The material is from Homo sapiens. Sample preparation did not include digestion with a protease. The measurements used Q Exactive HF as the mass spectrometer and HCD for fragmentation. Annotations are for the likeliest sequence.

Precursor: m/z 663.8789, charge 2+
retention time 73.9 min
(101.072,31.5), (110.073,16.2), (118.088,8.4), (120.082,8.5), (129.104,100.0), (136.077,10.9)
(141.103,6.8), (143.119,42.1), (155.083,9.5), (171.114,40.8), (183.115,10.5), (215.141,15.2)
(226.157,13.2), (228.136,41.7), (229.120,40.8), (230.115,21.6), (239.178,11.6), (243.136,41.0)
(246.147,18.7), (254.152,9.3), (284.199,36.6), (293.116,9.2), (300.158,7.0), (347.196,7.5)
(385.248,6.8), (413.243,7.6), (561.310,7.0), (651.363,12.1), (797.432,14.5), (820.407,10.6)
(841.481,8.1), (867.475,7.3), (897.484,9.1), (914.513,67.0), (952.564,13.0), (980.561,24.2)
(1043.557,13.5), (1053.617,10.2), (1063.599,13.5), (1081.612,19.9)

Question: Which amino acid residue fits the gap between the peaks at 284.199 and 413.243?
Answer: The distance between the peaks is 129.044, which fits the residue mass of glutamate (E), 129.043.

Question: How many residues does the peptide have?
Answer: Length: 13 residues.

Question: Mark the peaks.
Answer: y1 118.088; y2 246.147; y3 347.196; y9 914.513; y10 1043.557; b2 171.114; b3 284.199; b4 413.243; b9 867.475; b10 980.561; b11 1081.612; y2-H2O 228.136; y2-NH3 229.120; y9-NH3 897.484; b11-H2O 1063.599; a2 143.119; a4 385.248; a10 952.564; a11 1053.617; internal LT 215.141; internal TQ 230.115; internal LE 243.136; imm(Q) 101.072

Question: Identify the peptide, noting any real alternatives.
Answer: GLLEPRSGGLTQV
Match probability: 99%
Could also be: none found

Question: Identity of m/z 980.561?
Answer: m/z: 980.561 | Ion: b10 | Description: the first 10 residues (GLLEPRSGGL), charge 1+